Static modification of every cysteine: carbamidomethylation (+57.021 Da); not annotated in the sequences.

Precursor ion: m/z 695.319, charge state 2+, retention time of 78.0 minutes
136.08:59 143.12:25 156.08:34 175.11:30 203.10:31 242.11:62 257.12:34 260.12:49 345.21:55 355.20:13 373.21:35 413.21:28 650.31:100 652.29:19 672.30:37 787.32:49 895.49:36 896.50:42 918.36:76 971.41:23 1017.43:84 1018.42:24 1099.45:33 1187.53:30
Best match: TTGIVMDSGDGVTH
Confidence: 99%
Modified residues: none
Calculated monoisotopic mass: 1388.6242 Da
Matched intensity: 64%
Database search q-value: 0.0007
Measured neutral mass: 1388.623 Da
Termini: one end was not made by the enzyme
Order taken from the database: S8-D10, G11-V12
Peak assignments: 156.08: y1; 175.11: a2; 203.10: b2; 242.11: b3-H2O; 257.12: y2; 260.12: b3; 345.21: a4; 355.20: b4-H2O; 373.21: b4; 413.21: y4; 672.30: y7; 787.32: y8; 918.36: y9; 1017.43: y10; 1187.53: y12

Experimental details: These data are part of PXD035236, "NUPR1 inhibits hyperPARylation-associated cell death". In terms of species, the sample is from Homo sapiens. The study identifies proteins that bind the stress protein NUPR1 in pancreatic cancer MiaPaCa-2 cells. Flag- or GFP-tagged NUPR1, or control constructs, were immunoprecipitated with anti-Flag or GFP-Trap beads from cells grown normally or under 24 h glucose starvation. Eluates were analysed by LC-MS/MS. Recorded for this sample: strain: MiaPaCa-2; material: cell lysate immunoprecipitate; treatment: control (complete DMEM); time: 24 h; extract: anti-GFP immunoprecipitation (GFP-Trap). Protease used: trypsin. How were the spectra acquired? On Q Exactive Plus, using HCD.